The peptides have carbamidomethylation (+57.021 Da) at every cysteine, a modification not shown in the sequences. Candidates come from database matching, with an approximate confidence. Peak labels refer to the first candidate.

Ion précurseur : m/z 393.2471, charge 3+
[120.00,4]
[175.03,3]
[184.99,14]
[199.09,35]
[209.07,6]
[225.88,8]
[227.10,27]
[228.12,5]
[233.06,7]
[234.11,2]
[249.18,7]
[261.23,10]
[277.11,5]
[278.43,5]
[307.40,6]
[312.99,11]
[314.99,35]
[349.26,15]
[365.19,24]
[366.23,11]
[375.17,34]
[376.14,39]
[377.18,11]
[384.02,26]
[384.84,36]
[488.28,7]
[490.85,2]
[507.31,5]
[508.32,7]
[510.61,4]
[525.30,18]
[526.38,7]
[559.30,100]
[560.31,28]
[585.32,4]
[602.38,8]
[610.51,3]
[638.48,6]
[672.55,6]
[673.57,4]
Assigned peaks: 175.03 y1 +R | 384.84 y3 +IP | 349.26 y7++ | 312.99 b2 +RR | 384.02 b3 +A | 184.99 b5+++ +PA
Suggested sequence: RRAPAAGLIPR
Reliability: favoured
Observed mass: 1176.719 Da

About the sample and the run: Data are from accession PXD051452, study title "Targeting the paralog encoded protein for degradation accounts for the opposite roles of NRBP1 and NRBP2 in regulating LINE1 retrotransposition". The biological source of the sample is Homo sapiens. CHAPS lysis, anti-NRBP1/2 or IgG immunoprecipitation on Protein G Dynabeads, 4–12% Bis-Tris gel, in-gel trypsin digestion; nanoLC C18 on LTQ Orbitrap XL (TOP5) or Orbitrap Elite (TOP25), data-dependent acquisition. Sample details: strain: MCF-7; material: cells; extract: immunoprecipitate, in-gel trypsin digest. enzyme=trypsin. Fragments were measured at unit resolution, so match them within 0.5 m/z.